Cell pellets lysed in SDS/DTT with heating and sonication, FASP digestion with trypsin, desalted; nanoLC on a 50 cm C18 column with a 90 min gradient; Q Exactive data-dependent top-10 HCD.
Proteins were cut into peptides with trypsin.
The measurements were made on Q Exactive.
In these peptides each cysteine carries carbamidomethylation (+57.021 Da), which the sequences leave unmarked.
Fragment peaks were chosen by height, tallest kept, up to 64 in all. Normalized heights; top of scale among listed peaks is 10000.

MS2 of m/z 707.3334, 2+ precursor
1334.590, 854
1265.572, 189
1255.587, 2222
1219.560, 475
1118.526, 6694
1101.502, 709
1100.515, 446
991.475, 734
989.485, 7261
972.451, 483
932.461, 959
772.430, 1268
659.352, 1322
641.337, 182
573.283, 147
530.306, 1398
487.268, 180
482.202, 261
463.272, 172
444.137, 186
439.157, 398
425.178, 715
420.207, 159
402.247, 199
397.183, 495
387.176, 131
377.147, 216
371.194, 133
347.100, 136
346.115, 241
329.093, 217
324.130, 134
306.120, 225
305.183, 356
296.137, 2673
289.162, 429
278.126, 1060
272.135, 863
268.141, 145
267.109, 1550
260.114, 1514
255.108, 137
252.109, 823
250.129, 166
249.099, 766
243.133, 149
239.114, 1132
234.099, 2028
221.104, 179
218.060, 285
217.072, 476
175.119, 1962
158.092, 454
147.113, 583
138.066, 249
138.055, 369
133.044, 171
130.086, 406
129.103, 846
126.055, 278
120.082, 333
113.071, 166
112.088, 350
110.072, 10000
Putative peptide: GTHEGCIEQINR (99%)
Monoisotopic mass: 1412.6467 Da | Error: +3.9 ppm | Explained intensity: 79% | Backbone bonds with an ion: 10 of 11 | Protein match: Trans-2-enoyl-CoA reductase [NADH] (fabV, A0AA87NUI4) | Precursor neutral mass: 1412.652 Da
Matched peaks: 110.07: imm H, 112.09: imm R-NH3, 133.04: imm C(cam), 158.09: y1-NH3, 175.12: y1, 218.06: int(GC), 221.10: int(TH-H2O), 239.11: int(TH), 243.13: int(IE), 249.10: int(HE-H2O), 267.11: int(HE), 268.14: a3, 272.14: y2-NH3, 278.13: b3-H2O, 289.16: y2, 296.14: b3, 306.12: int(HEG-H2O), 324.13: int(HEG), 329.09: int(EGC-H2O), 347.10: int(EGC), 371.19: int(IEQ), 397.18: a4, 402.25: y3, 425.18: b4, 482.20: b5, 530.31: y4, 641.34: y5-H2O, 659.35: y5, 772.43: y6, 932.46: y7, 972.45: y8-NH3, 989.49: y8, 1100.52: y9-H2O, 1101.50: y9-NH3, 1118.53: y9, 1255.59: y10